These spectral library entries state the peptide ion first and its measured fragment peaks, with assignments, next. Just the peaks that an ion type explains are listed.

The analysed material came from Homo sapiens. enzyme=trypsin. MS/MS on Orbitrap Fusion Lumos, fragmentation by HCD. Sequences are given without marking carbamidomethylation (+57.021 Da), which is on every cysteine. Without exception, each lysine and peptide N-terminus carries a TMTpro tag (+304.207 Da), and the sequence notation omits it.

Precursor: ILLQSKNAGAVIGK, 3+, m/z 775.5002
305.214 ... 352 intact tag / 390.304 ... 187 a(1) / 418.298 ... 610 b(1) / 451.320 ... 331 y(1) / 508.341 ... 1000 y(2) / 531.383 ... 451 b(2)
621.425 ... 573 y(3) / 644.467 ... 351 b(3) / 646.433 ... 254 b(6) 2+ / 703.455 ... 235 b(7) 2+ / 720.492 ... 303 y(4) / 738.973 ... 381 b(8) 2+
767.483 ... 325 b(9) 2+ / 769.827 ... 127 parent-NH3 3+ / 772.525 ... 334 b(4) / 791.529 ... 133 y(5) / 803.003 ... 468 b(10) 2+ / 841.018 ... 120 y(11) 2+
848.550 ... 368 y(6) / 852.536 ... 653 b(11) 2+ / 859.557 ... 114 b(5) / 897.560 ... 153 y(12) 2+ / 909.079 ... 312 b(12) 2+ / 919.588 ... 125 y(7)
954.100 ... 368 y(13) 2+ / 1033.631 ... 250 y(8)
Probability: 0.99

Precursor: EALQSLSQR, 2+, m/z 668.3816
175.118 ... 631 y(1) / 286.151 ... 209 y(2)-NH3 / 303.177 ... 192 y(2) / 305.214 ... 159 intact tag / 373.183 ... 308 y(3)-NH3 / 390.209 ... 124 y(3)
406.261 ... 122 a(1) / 434.257 ... 447 b(1) / 503.294 ... 88 y(4) / 505.294 ... 418 b(2) / 590.325 ... 184 y(5) / 618.378 ... 459 b(3)
659.375 ... 402 parent-H2O 2+ / 718.383 ... 220 y(6) / 746.436 ... 374 b(4) / 815.458 ... 229 b(5)-H2O / 831.466 ... 207 y(7) / 833.469 ... 412 b(5)
902.505 ... 1000 y(8) / 928.540 ... 118 b(6)-H2O / 946.553 ... 238 b(6) / 1015.574 ... 139 b(7)-H2O / 1033.584 ... 247 b(7)
Probability: 0.99

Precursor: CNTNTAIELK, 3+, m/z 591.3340
198.087 ... 113 int. NT-H2O / 215.139 ... 112 int. IE-CO / 216.098 ... 82 int. NT / 243.134 ... 118 int. IE / 305.215 ... 76 intact tag / 451.321 ... 1000 y(1)
465.246 ... 146 b(1) / 564.405 ... 770 y(2) / 579.289 ... 234 b(2) / 652.341 ... 42 a(3) / 662.326 ... 56 b(3)-H2O / 675.437 ... 155 y(3)-H2O
680.336 ... 343 b(3) / 693.447 ... 717 y(3) / 794.379 ... 278 b(4) / 806.531 ... 340 y(4) / 867.431 ... 38 a(5) / 877.416 ... 162 b(5)-H2O
877.568 ... 74 y(5) / 895.426 ... 228 b(5) / 938.468 ... 57 a(6) / 948.452 ... 90 b(6)-H2O / 949.440 ... 81 b(6)-NH3 / 966.463 ... 577 b(6)
1079.547 ... 53 b(7) / 1208.588 ... 56 b(8)
Probability: 0.99

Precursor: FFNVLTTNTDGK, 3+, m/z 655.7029
120.081 ... 133 immonium F / 215.139 ... 37 int. LT / 216.098 ... 97 int. TN / 262.119 ... 46 int. FN / 305.214 ... 74 intact tag / 317.145 ... 36 int. TTN
353.707 ... 35 y(4)-H2O 2+ / 411.221 ... 35 y(5)-NH3 2+ / 424.289 ... 39 a(1) / 451.320 ... 111 y(1) / 452.283 ... 244 b(1) / 508.342 ... 492 y(2)
599.352 ... 181 b(2) / 623.368 ... 345 y(3) / 685.398 ... 41 a(3) / 713.394 ... 1000 b(3) / 724.415 ... 205 y(4) / 784.467 ... 142 a(4)
812.462 ... 726 b(4) / 820.448 ... 44 y(5)-H2O / 821.434 ... 87 y(5)-NH3 / 838.458 ... 123 y(5) / 922.483 ... 62 y(6)-NH3 / 925.546 ... 221 b(5)
939.506 ... 75 y(6) / 1023.535 ... 49 y(7)-NH3 / 1026.593 ... 48 b(6)
Probability: 0.99

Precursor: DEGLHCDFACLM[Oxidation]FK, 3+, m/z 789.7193
110.071 ... 293 immonium H / 246.127 ... 47 int. CL-CO / 274.122 ... 37 int. CL / 276.065 ... 68 int. CD / 305.214 ... 50 intact tag / 413.124 ... 68 int. HCD
420.242 ... 149 b(1) / 423.133 ... 76 int. CDF / 428.728 ... 272 b(5) 2+ / 451.320 ... 410 y(1) / 508.743 ... 143 b(6) 2+ / 549.284 ... 83 b(2)
557.251 ... 51 b(7)-H2O 2+ / 566.257 ... 1000 b(7) 2+ / 598.389 ... 509 y(2) / 606.306 ... 221 b(3) / 639.791 ... 363 b(8) 2+ / 640.292 ... 392 b(8) 2+ isotope
675.309 ... 397 b(9) 2+ / 681.426 ... 412 y(3)-CH4SO / 691.395 ... 184 a(4) / 719.390 ... 668 b(4) / 745.424 ... 218 y(3) / 755.325 ... 164 b(10) 2+
755.826 ... 185 b(10) 2+ isotope / 794.509 ... 213 y(4)-CH4SO / 811.866 ... 37 b(11) 2+ / 812.367 ... 46 b(11) 2+ isotope / 828.454 ... 80 a(5) / 856.448 ... 201 b(5)
858.508 ... 118 y(4) / 954.540 ... 236 y(5)-CH4SO / 1018.538 ... 119 y(5) / 1025.577 ... 125 y(6)-CH4SO / 1089.575 ... 65 y(6) / 1131.505 ... 77 b(7)
1172.646 ... 51 y(7)-CH4SO / 1278.574 ... 53 b(8) / 1287.672 ... 42 y(8)-CH4SO / 1349.610 ... 57 b(9) / 1447.703 ... 46 y(9)-CH4SO / 1448.706 ... 56 y(9)-CH4SO isotope
Probability: 0.99